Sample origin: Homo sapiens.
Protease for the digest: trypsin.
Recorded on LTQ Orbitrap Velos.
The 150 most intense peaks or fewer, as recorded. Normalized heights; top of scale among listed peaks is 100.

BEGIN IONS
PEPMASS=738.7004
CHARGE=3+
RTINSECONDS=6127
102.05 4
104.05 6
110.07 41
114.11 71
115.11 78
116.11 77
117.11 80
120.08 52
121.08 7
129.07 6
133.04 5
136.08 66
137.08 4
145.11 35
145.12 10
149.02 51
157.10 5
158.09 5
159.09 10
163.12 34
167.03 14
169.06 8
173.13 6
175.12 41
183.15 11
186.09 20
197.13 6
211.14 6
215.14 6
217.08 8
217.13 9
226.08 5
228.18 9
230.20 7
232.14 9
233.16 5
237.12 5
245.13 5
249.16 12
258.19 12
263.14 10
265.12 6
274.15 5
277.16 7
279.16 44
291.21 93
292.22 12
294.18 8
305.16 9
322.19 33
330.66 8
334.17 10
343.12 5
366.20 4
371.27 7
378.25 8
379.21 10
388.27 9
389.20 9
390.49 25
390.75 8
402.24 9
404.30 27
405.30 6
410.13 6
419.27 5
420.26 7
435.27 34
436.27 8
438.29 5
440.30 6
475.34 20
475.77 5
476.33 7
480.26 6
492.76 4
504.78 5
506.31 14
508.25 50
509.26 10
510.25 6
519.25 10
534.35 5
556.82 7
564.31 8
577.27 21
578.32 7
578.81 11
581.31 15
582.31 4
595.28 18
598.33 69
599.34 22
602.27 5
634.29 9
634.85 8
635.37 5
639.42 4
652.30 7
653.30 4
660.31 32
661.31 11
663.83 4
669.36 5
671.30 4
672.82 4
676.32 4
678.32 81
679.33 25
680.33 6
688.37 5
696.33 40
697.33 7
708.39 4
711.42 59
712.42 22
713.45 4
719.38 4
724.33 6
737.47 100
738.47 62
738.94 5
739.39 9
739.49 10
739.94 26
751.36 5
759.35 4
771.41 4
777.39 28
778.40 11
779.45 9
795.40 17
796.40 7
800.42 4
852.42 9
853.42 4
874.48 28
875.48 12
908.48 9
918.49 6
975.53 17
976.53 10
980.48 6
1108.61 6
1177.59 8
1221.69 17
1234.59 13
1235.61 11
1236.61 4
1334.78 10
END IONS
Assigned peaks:
175.12: y1 +R
322.19: y2 +F
435.27: y3 +I
598.33: y4 +Y
711.42: y5 +I
874.48: y6 +Y
975.53: y7 +T
1177.59: y9 +SD
232.14: b1 +(itraq4)-S
379.21: b2 +F
508.25: b3 +E
595.28: b4 +S
696.33: b5 +T
795.40: b6 +V
852.42: b7 +G
980.48: b8 +Q
158.09: y1-NH3
305.16: y2-NH3
581.31: y4-NH3
577.27: b4-H2O
678.32: b5-H2O
777.39: b6-H2O
480.26: a3
157.10: internal VG
186.09: internal GQ
217.08: internal ES
237.12: internal TY-CO
249.16: internal YI-CO
265.12: internal TY
277.16: internal YI
102.05: imm. E
120.08: imm. F
136.08: imm. Y
145.11: intact tag
114.11: tag reporter
115.11: tag reporter
116.11: tag reporter
117.11: tag reporter
121.08: imm. F 13C
137.08: imm. Y 13C
436.27: y3 13C
509.26: b3 13C
582.31: y4-NH3 13C
599.34: y4 13C
679.33: b5-H2O 13C
680.33: b5-H2O 13C2
697.33: b5 13C
712.42: y5 13C
778.40: b6-H2O 13C
853.42: b7 13C
875.48: y6 13C
976.53: y7 13C
Interpretation: (itraq4)-SFESTVGQGSDTYIYIFR (confidence 99%)
Chemical formula: C98[13C]3H148N23[15N]O32
Calculated monoisotopic mass: 2213.0762 Da
Mass error: +1.4 ppm
Share of listed intensity explained: 52%
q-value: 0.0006
Neutral mass: 2213.079 Da